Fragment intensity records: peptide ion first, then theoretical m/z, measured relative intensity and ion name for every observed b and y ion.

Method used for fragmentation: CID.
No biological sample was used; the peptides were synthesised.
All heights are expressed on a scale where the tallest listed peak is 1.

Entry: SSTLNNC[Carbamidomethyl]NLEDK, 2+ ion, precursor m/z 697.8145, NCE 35
pk 1248.516 0.15 "b_11"
pk 1220.558 0.06 "y_10"
pk 1133.489 0.14 "b_10"
pk 1119.510 0.35 "y_9"
pk 1006.426 1.00 "y_8"
pk 1004.447 0.13 "b_9"
pk 892.383 0.60 "y_7"
pk 891.362 0.02 "b_8"
pk 778.340 0.38 "y_6"
pk 777.320 0.04 "b_7"
pk 654.298 0.18 "y_11²⁺"
pk 618.309 0.23 "y_5"
pk 617.289 0.08 "b_6"
pk 610.782 0.36 "y_10²⁺"
pk 560.259 0.25 "y_9²⁺"
pk 504.266 0.17 "y_4"
pk 503.246 0.11 "b_5"
pk 446.695 0.03 "y_7²⁺"
pk 391.182 0.22 "y_3"
pk 389.203 0.08 "b_4"
pk 276.119 0.07 "b_3"
pk 262.140 0.21 "y_2"

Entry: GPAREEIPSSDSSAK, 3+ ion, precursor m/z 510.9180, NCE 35
pk 1226.565 0.01 "b_12"
pk 937.474 0.01 "b_9"
pk 891.442 0.01 "y_9"
pk 850.442 0.01 "b_8"
pk 778.358 0.31 "y_8"
pk 753.389 0.51 "b_7"
pk 737.363 0.01 "y_14²⁺"
pk 692.821 0.02 "b_14²⁺"
pk 688.836 0.01 "y_13²⁺"
pk 681.305 0.05 "y_7"
pk 653.318 0.01 "y_12²⁺"
pk 640.305 0.04 "b_6"
pk 594.273 0.03 "y_6"
pk 575.267 0.01 "y_11²⁺"
pk 570.270 0.01 "b_11²⁺"
pk 511.262 0.01 "b_5"
pk 510.746 0.01 "y_10²⁺"
pk 507.241 0.01 "y_5"
pk 469.241 0.03 "b_9²⁺"
pk 446.225 0.02 "y_9²⁺"
pk 425.725 0.06 "b_8²⁺"
pk 392.214 0.01 "y_4"
pk 389.682 1.00 "y_8²⁺"
pk 382.220 0.03 "b_4"
pk 377.198 0.27 "b_7²⁺"
pk 320.656 0.01 "b_6²⁺"
pk 305.182 0.01 "y_3"
pk 297.640 0.01 "y_6²⁺"
pk 256.135 0.01 "b_5²⁺"
pk 254.124 0.01 "y_5²⁺"
pk 226.119 0.01 "b_3"
pk 218.150 0.01 "y_2"
pk 155.081 0.01 "b_2"
pk 147.113 0.01 "y_1"

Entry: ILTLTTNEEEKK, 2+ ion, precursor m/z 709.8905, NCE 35
pk 1305.690 0.01 "y_11"
pk 1272.668 0.03 "b_11"
pk 1192.606 0.38 "y_10"
pk 1144.573 0.04 "b_10"
pk 1091.558 0.19 "y_9"
pk 1015.531 0.02 "b_9"
pk 978.474 0.61 "y_8"
pk 886.488 0.02 "b_8"
pk 877.426 0.33 "y_7"
pk 776.378 0.13 "y_6"
pk 757.445 0.01 "b_7"
pk 662.336 0.04 "y_5"
pk 653.348 0.38 "y_11²⁺"
pk 643.403 0.01 "b_6"
pk 596.806 1.00 "y_10²⁺"
pk 546.283 0.07 "y_9²⁺"
pk 542.355 0.02 "b_5"
pk 533.293 0.04 "y_4"
pk 489.741 0.08 "y_8²⁺"
pk 441.307 0.01 "b_4"
pk 439.217 0.01 "y_7²⁺"
pk 404.250 0.04 "y_3"
pk 328.223 0.09 "b_3"
pk 275.208 0.05 "y_2"
pk 227.175 0.06 "b_2"

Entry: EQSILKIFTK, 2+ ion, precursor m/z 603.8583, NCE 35
pk 1077.667 0.01 "y_9"
pk 1060.604 0.19 "b_9"
pk 959.556 0.14 "b_8"
pk 949.608 0.89 "y_8"
pk 862.576 0.23 "y_7"
pk 812.488 0.16 "b_7"
pk 749.492 1.00 "y_6"
pk 699.404 0.05 "b_6"
pk 636.408 0.61 "y_5"
pk 571.309 0.12 "b_5"
pk 539.337 0.28 "y_9²⁺"
pk 530.805 0.37 "b_9²⁺"
pk 508.313 0.52 "y_4"
pk 480.282 0.01 "b_8²⁺"
pk 475.308 0.33 "y_8²⁺"
pk 458.225 0.06 "b_4"
pk 431.792 0.06 "y_7²⁺"
pk 406.747 0.01 "b_7²⁺"
pk 395.229 0.46 "y_3"
pk 375.250 0.02 "y_6²⁺"
pk 350.205 0.01 "b_6²⁺"
pk 345.140 0.06 "b_3"
pk 258.108 0.10 "b_2"
pk 248.160 0.20 "y_2"

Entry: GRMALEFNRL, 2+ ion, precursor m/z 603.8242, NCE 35
pk 1149.620 0.01 "y_9"
pk 1075.547 0.02 "b_9"
pk 993.519 0.54 "y_8"
pk 919.445 0.25 "b_8"
pk 862.478 0.41 "y_7"
pk 805.403 0.25 "b_7"
pk 791.441 0.36 "y_6"
pk 678.357 0.49 "y_5"
pk 658.334 1.00 "b_6"
pk 575.313 0.22 "y_9²⁺"
pk 549.314 1.00 "y_4"
pk 538.277 0.88 "b_9²⁺"
pk 529.292 0.65 "b_5"
pk 497.263 0.03 "y_8²⁺"
pk 460.226 0.01 "b_8²⁺"
pk 431.743 0.01 "y_7²⁺"
pk 416.207 0.09 "b_4"
pk 403.205 0.03 "b_7²⁺"
pk 402.246 0.12 "y_3"
pk 396.224 0.02 "y_6²⁺"
pk 345.170 0.08 "b_3"
pk 329.671 0.02 "b_6²⁺"
pk 288.203 0.05 "y_2"
pk 265.149 0.01 "b_5²⁺"
pk 214.130 0.16 "b_2"

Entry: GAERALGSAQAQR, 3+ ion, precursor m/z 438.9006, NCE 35
pk 1012.517 0.01 "b_11"
pk 941.480 0.01 "b_10"
pk 901.485 0.01 "y_9"
pk 830.448 0.01 "y_8"
pk 813.421 0.10 "b_9"
pk 742.384 0.12 "b_8"
pk 717.364 0.15 "y_7"
pk 660.342 0.04 "y_6"
pk 655.352 0.11 "b_7"
pk 629.337 0.01 "y_12²⁺"
pk 598.331 0.25 "b_6"
pk 593.818 0.15 "y_11²⁺"
pk 573.310 0.13 "y_5"
pk 570.791 0.10 "b_12²⁺"
pk 529.297 0.03 "y_10²⁺"
pk 506.762 0.34 "b_11²⁺"
pk 502.273 1.00 "y_4"
pk 485.247 0.12 "b_5"
pk 471.244 0.68 "b_10²⁺"
pk 451.246 0.01 "y_9²⁺"
pk 415.728 0.11 "y_8²⁺"
pk 414.210 0.08 "b_4"
pk 407.214 0.68 "b_9²⁺"
pk 374.215 0.86 "y_3"
pk 371.696 0.15 "b_8²⁺"
pk 359.186 0.15 "y_7²⁺"
pk 330.675 0.09 "y_6²⁺"
pk 328.180 0.06 "b_7²⁺"
pk 303.178 0.28 "y_2"
pk 299.669 0.23 "b_6²⁺"
pk 287.159 0.16 "y_5²⁺"
pk 258.108 0.01 "b_3"
pk 251.640 0.13 "y_4²⁺"
pk 243.127 0.05 "b_5²⁺"
pk 207.608 0.01 "b_4²⁺"
pk 187.611 0.02 "y_3²⁺"
pk 175.119 0.09 "y_1"
pk 152.092 0.01 "y_2²⁺"
pk 129.066 0.02 "b_2"

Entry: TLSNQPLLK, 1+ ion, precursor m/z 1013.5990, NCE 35
pk 912.551 0.02 "y_8"
pk 867.493 0.31 "b_8"
pk 799.467 0.35 "y_7"
pk 754.409 0.11 "b_7"
pk 712.435 0.11 "y_6"
pk 641.325 0.07 "b_6"
pk 598.392 0.04 "y_5"
pk 544.273 0.11 "b_5"
pk 470.334 1.00 "y_4"
pk 416.214 0.01 "b_4"
pk 373.281 0.01 "y_3"
pk 302.171 0.01 "b_3"

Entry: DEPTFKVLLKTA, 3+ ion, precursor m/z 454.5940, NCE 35
pk 1043.577 0.01 "b_9"
pk 1020.645 0.01 "y_9"
pk 930.493 0.01 "b_8"
pk 919.598 0.01 "y_8"
pk 817.409 0.04 "b_7"
pk 772.529 0.01 "y_7"
pk 718.341 0.03 "b_6"
pk 644.434 0.09 "y_6"
pk 636.864 0.02 "b_11²⁺"
pk 623.874 0.02 "y_11²⁺"
pk 590.246 0.05 "b_5"
pk 586.340 0.01 "b_10²⁺"
pk 545.366 0.18 "y_5"
pk 522.292 0.01 "b_9²⁺"
pk 465.750 0.04 "b_8²⁺"
pk 460.302 0.02 "y_8²⁺"
pk 443.177 0.49 "b_4"
pk 432.282 0.29 "y_4"
pk 409.208 0.13 "b_7²⁺"
pk 386.768 0.02 "y_7²⁺"
pk 359.674 0.08 "b_6²⁺"
pk 342.130 0.14 "b_3"
pk 322.721 0.08 "y_6²⁺"
pk 319.198 0.04 "y_3"
pk 273.186 0.08 "y_5²⁺"
pk 245.077 1.00 "b_2"
pk 191.103 0.02 "y_2"
pk 160.102 0.01 "y_3²⁺"

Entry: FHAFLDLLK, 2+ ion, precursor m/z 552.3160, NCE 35
pk 957.519 0.08 "b_8"
pk 956.556 0.01 "y_8"
pk 844.435 0.05 "b_7"
pk 819.497 1.00 "y_7"
pk 748.460 0.24 "y_6"
pk 731.351 0.10 "b_6"
pk 616.324 0.02 "b_5"
pk 601.392 0.05 "y_5"
pk 503.240 0.02 "b_4"
pk 488.308 0.03 "y_4"
pk 479.263 0.37 "b_8²⁺"
pk 478.782 0.37 "y_8²⁺"
pk 422.721 0.01 "b_7²⁺"
pk 410.252 0.01 "y_7²⁺"
pk 373.281 0.10 "y_3"
pk 366.179 0.01 "b_6²⁺"
pk 356.172 0.14 "b_3"
pk 301.200 0.01 "y_5²⁺"
pk 285.135 0.50 "b_2"
pk 260.197 0.01 "y_2"
pk 252.124 0.01 "b_4²⁺"